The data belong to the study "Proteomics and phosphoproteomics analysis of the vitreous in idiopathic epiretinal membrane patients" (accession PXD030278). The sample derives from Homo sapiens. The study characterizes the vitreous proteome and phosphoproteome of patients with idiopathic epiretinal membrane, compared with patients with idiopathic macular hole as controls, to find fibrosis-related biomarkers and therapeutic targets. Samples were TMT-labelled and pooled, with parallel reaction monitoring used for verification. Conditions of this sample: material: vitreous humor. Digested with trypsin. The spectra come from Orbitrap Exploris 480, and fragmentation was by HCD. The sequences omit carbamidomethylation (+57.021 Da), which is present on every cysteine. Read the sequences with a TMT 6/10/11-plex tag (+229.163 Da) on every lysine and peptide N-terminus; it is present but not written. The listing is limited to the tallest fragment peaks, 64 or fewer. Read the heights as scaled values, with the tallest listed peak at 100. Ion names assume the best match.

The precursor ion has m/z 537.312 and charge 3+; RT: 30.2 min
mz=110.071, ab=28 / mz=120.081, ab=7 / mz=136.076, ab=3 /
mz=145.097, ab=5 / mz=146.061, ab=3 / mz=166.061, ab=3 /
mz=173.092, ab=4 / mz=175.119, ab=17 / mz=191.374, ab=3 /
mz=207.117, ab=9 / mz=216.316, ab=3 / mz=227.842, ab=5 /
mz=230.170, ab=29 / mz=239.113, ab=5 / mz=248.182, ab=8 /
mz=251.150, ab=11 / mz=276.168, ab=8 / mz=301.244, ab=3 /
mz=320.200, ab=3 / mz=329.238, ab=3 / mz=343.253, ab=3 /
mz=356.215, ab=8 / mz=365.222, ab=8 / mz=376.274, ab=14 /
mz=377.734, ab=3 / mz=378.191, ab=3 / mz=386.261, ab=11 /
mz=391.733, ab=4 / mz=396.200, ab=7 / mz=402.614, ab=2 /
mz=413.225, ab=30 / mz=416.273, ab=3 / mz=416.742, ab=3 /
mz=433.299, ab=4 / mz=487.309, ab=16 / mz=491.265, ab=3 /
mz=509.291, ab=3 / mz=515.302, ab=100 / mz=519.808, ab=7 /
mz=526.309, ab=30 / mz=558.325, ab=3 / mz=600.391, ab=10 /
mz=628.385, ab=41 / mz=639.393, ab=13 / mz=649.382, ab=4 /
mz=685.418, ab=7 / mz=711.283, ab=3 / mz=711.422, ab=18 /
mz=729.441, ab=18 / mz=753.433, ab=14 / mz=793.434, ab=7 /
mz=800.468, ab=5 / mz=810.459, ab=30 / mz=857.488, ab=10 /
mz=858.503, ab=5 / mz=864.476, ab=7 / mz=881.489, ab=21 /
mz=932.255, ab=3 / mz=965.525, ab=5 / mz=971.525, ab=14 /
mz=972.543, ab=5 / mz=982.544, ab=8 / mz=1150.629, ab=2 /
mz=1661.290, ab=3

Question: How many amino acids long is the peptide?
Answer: 13 residues long.

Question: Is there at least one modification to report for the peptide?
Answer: Nope.

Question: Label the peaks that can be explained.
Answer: 110.071: imm(H), 145.097: internal-TA-CO, 173.092: internal-TA, 175.119: y1, 207.117: y3 2+, 230.170: cleaved tag, 239.113: internal-HT, 251.150: internal-LH, 276.168: y2, 301.244: a1, 320.200: y5 2+, 329.238: b1, 386.261: b2, 396.200: y3-NH3, 413.225: y3, 487.309: a3, 509.291: y4-NH3, 515.302: b3, 526.309: y4, 600.391: a4, 628.385: b4, 639.393: y5, 711.422: b5-H2O, 729.441: b5, 753.433: y6, 793.434: y7-NH3, 800.468: b6, 810.459: y7, 857.488: b7, 864.476: y8-NH3, 881.489: y8, 965.525: y9-NH3, 971.525: b8, 982.544: y9

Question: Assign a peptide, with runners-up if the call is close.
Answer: VGEITAGNLLHTR (near certain)

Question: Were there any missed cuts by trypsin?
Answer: Missed sites: 0.

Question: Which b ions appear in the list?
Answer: b1, b2, b3, b4, b5, b6, b7 and b8.

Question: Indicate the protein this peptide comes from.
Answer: Retinol-binding protein 3 (RBP3, P10745), residues 565 to 577.

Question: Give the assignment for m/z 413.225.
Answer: m/z 413.225 is labelled y3, which refers to the last 3 residues (HTR), charge 1+.